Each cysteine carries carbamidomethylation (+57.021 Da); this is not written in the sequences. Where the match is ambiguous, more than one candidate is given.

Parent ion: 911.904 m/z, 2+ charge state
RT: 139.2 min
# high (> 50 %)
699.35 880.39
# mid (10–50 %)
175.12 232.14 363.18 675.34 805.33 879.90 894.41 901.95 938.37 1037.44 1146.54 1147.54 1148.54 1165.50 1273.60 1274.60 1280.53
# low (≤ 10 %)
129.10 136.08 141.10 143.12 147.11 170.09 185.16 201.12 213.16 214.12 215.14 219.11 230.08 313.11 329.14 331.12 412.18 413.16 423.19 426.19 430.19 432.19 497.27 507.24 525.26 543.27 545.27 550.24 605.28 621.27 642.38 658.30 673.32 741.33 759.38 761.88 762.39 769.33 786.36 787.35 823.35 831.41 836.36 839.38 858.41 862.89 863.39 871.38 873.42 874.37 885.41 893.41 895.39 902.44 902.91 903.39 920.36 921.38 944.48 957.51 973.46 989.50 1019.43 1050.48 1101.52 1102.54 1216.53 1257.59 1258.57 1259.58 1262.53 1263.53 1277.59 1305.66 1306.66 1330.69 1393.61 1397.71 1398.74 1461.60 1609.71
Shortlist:
1. VNDTLDQVDW[Dioxidation]NQMGR: probable
Modified residues: dioxidation on W10 | Formula: C74H115N23O29S | Calculated monoisotopic mass: 1821.7952 Da | Cleavages seen: 12 of 14 | Order not fixed by the main ion series: V1-N2, N11-Q12
Peaks accounted for:
175.12	y1+
214.12	b2+
232.14	y2+
313.11	int NDT-H2O
329.14	b3+
331.12	int NDT
363.18	y3+
412.18	b4-H2O+
413.16	b4-NH3+
430.19	b4+
525.26	b5-H2O+
543.27	b5+
605.28	y5+
658.30	b6+
769.33	b7-NH3+
786.36	b7+
823.35	y6+
903.39	p-NH3++
920.36	y7-H2O+
938.37	y7+
1019.43	y8-H2O+
1037.44	y8+
1165.50	y9+
1280.53	y10+
1393.61	y11+

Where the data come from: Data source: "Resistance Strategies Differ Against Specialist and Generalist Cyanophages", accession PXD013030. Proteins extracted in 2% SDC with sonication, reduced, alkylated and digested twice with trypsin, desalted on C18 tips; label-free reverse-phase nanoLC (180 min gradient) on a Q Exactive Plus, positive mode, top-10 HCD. Sample details: organism: Synechococcus; treatment: cyanophage infection. The protease here was trypsin. Fragmentation used: HCD.